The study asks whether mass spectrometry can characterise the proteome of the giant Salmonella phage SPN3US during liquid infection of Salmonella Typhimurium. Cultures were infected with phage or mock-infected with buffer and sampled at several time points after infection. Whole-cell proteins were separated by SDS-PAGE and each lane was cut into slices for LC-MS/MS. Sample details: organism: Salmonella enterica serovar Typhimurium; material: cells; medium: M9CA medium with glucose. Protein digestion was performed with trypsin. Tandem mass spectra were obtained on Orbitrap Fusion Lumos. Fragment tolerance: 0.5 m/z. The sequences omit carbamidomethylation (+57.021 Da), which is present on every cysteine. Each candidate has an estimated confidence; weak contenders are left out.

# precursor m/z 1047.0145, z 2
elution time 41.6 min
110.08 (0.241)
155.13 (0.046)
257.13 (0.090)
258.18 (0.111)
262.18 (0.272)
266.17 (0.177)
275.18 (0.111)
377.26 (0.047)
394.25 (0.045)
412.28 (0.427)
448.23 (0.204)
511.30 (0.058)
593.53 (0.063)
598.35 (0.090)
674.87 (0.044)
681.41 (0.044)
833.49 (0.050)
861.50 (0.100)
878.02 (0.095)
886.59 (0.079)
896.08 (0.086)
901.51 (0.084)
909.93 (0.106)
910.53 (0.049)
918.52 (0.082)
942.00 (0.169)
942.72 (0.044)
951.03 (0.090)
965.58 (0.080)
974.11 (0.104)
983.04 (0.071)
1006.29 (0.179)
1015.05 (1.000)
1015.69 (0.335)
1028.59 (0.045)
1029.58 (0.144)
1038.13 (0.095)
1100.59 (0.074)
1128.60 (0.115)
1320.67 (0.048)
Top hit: YAGRPASASPAVGYM(+15.99)SVHQK
Conf.: very strong
Alternatives: none in contention
Formula: C91H141N27O28S
Mass error: -0.7 ppm
Bonds covered: 11 of 19
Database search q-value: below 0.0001
Precursor neutral mass: 2092.014 Da
Stretches of unproven order: Y1-G3, P5-S9, P10-A11, M15-S16
Peak labels:
110.08 → imm H
257.13 → y2-H2O
258.18 → y2-NH3
275.18 → y2
394.25 → y3-H2O
412.28 → y3
448.23 → b4
511.30 → y4
593.53 → b13(2+)
598.35 → y5 or b6-H2O
674.87 → b14(2+)
833.49 → a9
861.50 → b9
901.51 → y17(2+)
909.93 → b18(2+)
974.11 → b19(2+)
1029.58 → b11
1038.13 → prec-H2O(2+)
1100.59 → a12
1128.60 → b12
1320.67 → a14